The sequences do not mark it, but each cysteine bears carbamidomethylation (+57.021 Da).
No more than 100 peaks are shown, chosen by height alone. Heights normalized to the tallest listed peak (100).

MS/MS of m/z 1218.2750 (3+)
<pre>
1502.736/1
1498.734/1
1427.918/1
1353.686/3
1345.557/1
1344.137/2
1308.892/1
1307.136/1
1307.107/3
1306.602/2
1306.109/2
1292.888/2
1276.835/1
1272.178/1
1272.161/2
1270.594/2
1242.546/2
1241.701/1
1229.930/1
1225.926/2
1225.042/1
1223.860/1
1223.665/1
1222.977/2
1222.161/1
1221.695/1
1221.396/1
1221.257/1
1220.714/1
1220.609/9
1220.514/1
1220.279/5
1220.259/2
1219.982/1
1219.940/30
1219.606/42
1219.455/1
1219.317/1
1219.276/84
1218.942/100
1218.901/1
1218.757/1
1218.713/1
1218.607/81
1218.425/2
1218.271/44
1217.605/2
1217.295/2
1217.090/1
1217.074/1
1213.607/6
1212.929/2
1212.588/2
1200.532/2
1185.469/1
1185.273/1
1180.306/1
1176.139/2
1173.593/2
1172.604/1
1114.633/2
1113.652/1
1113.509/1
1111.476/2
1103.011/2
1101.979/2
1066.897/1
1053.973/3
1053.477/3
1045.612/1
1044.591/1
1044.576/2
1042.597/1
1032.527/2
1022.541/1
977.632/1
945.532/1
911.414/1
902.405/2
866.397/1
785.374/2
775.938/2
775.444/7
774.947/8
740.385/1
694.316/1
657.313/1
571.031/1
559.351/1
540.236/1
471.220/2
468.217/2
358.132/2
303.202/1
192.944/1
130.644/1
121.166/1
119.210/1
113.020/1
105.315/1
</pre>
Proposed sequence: NDQISVQYYPTHYGHTAEPPLQAPATATNAIVGK
Reliability: fairly confident
Modified residues: none
Calculated mass: 3651.7958 Da
Mass error: +2.0 ppm
Share of listed intensity explained: 33%
Bonds covered: 13 of 33
Order not fixed by the main ion series: N1-Q3, S5-V6, Y8-T11, H12-Y13, G14-H15, T16-E18, P19-L21, A25-I31, V32-K34
What each peak is:
precursor^3+ M+1	1218.607
precursor^3+	1218.271
y16^2+	774.947
y16^2+ M+1	775.444
b23^2+ M+2	1307.107
precursor-NH3^3+ M+1	1212.929
b15^2+	902.405
precursor-NH3^3+	1212.588
b3	358.132
y16^2+ M+2	775.938
b22^2+	1270.594
b23^2+ M+1	1306.602
b4	471.220
b7	785.374
b23^2+	1306.109
y10	945.532
y23^2+	1172.604
y28^2+	1498.734
y21^2+	1022.541
y11	1042.597
y13	1241.701
y3	303.202
b5-H2O	540.236
b6	657.313
y13-H2O	1223.665

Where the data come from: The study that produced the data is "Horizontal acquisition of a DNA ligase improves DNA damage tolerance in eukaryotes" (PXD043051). Taxonomy: Adineta vaga. Conditions of this sample: material: whole animal soluble protein extract. The proteins were cleaved with trypsin. Tandem mass spectra were obtained on timsTOF Pro.